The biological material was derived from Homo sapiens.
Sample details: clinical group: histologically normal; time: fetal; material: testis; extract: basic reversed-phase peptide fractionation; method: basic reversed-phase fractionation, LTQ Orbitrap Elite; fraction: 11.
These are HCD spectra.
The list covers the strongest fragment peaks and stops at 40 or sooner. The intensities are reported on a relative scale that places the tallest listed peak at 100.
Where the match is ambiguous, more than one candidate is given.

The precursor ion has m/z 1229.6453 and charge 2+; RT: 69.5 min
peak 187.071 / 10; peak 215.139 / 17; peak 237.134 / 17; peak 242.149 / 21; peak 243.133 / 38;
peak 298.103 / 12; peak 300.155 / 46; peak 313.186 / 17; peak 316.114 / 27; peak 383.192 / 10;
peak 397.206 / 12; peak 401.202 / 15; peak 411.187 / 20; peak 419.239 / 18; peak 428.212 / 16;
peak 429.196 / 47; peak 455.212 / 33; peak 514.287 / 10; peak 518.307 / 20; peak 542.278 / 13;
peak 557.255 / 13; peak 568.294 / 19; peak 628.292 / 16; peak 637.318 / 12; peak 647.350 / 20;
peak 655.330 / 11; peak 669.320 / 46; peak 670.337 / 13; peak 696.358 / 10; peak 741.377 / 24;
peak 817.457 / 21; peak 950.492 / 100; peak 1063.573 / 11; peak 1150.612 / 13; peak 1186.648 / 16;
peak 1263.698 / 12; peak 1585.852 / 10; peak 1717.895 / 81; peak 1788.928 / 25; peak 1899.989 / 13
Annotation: 669.32 -> y6, 950.49 -> y9, 1063.57 -> y10, 1150.61 -> y11, 1263.70 -> y12, 1717.90 -> y16, 1788.93 -> y17, 243.13 -> b2, 300.16 -> b3, 429.20 -> b4, 542.28 -> b5, 670.34 -> b6, 741.38 -> b7, 1899.99 -> y18-NH3, 411.19 -> b4-H2O, 215.14 -> a2, 401.20 -> a4, 514.29 -> a5, 187.07 -> int(EG), 237.13 -> int(HV), 242.15 -> int(LQ), 298.10 -> int(EGE-H2O), 313.19 -> int(LQA), 316.11 -> int(EGE), 397.21 -> int(APDL), 419.24 -> int(PAIH), 428.21 -> int(GELQ), 455.21 -> int(PDLE), 518.31 -> int(PAIHV), 568.29 -> int(PDLEL), 647.35 -> int(PAIHVE), 655.33 -> int(PDLELS)
Proposed peptide: LEGELQAPDLELSLPAIHVEGLD
Estimated probability: 0.99
Chemical formula: C109H176N26O38 | Precursor error: +4.9 ppm | Explained intensity: 88% | Bond coverage: 11 of 22 | Protein: Neuroblast differentiation-associated protein AHNAK (AHNAK, Q09666) | Location: 5113-5135 | Organism: Homo sapiens | Precursor neutral mass: 2457.276 Da | Order not fixed by the main ion series: L1-E2, P8-E11, P15-I17, H18-D23